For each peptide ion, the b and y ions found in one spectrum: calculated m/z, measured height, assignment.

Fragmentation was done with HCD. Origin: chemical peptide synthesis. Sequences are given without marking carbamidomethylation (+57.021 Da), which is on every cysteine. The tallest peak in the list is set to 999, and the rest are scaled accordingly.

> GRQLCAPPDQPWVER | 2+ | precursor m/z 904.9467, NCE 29
175.119 270 y1
214.130 90 b2
342.188 30 b3
455.272 30 b4
562.280 30 y9²⁺
615.303 30 b5
686.362 270 y5
783.393 20 b7
814.421 839 y6
995.473 999 b9
1026.500 40 y8
1123.553 430 y9
1194.590 100 y10
1354.621 50 y11
1467.705 40 y12
1595.763 40 y13
1634.774 90 b14

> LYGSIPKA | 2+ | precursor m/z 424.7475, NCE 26
218.150 40 y2
277.155 170 b2
315.203 889 y3
334.176 20 b3
368.205 50 y7²⁺
421.208 20 b4
428.287 40 y4
515.319 50 y5
572.340 999 y6
735.404 450 y7
759.440 40 b7

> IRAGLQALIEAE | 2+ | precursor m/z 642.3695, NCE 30
148.060 639 y1
219.098 629 y2
270.192 30 b2
320.200 60 b6²⁺
348.140 120 y3
355.719 380 b7²⁺
412.261 500 b8²⁺
461.224 70 y4
468.803 180 b9²⁺
511.335 60 b5
533.324 130 b10²⁺
568.843 20 b11²⁺
574.308 10 y5
585.828 20 y11²⁺
639.394 150 b6
710.431 589 b7
823.515 999 b8
936.599 629 b9
1065.641 519 b10
1136.679 100 b11

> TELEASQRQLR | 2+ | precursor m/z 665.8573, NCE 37
175.119 500 y1
231.098 999 b2
288.203 83 y2
344.182 194 b3
394.230 28 y6²⁺
416.262 139 y3
429.749 472 y7²⁺
473.224 83 b4
494.270 55 y8²⁺
550.812 583 y9²⁺
615.333 83 y10²⁺
787.453 28 y6
858.490 55 y7
915.453 55 b8
987.533 28 y8
1043.512 83 b9
1100.617 28 y9
1156.596 55 b10

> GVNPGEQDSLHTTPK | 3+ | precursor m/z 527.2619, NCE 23
157.097 120 b2
244.166 20 y2
271.140 140 b3
392.222 10 y7²⁺
513.764 20 y9²⁺
578.286 10 y10²⁺
583.320 10 y5
606.796 100 y11²⁺
655.323 999 y12²⁺
712.344 400 y13²⁺